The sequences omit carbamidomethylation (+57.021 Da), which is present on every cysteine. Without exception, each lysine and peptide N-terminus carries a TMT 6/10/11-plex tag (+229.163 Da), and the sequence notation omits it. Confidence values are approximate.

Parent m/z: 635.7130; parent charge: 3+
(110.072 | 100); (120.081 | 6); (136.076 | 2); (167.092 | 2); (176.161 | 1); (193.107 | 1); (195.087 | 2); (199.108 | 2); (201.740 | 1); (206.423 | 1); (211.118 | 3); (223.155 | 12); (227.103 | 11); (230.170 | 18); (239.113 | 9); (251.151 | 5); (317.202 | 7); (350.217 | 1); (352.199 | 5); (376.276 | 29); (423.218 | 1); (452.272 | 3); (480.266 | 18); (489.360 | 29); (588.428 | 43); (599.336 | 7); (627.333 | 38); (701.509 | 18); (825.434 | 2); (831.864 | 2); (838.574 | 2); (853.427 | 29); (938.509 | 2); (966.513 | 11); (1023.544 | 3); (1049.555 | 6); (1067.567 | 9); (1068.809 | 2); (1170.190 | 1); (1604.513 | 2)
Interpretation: SYFPEITHIVIK
Confidence: confident
Elemental formula: C86[13C]8H147N17[15N]2O22
Monoisotopic mass: 1904.1177 Da
Precursor mass error: -0.3 ppm
Intensity explained: 95%
Observed mass: 1904.117 Da
Order not shown by the fragments: P4-E5
Fragment matches:
  376.276 y1 +K
  489.360 y2 +I
  588.428 y3 +V
  701.509 y4 +I
  838.574 y5 +H
  317.202 b1 +S
  480.266 b2 +Y
  627.333 b3 +F
  853.427 b5 +PE
  966.513 b6 +I
  1067.567 b7 +T
  1049.555 b7-18
  452.272 a2
  599.336 a3
  825.434 a5
  199.108 int PE-28
  211.118 int TH-28
  223.155 int HI-28
  227.103 int PE
  239.113 int TH
  251.151 int HI
  350.217 int HIV
  352.199 int ITH
  110.072 immonium H
  120.081 immonium F
  136.076 immonium Y
  230.170 tag ion

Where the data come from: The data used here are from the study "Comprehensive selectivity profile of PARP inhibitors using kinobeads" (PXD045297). Organism: Homo sapiens. Protein digestion was performed with trypsin.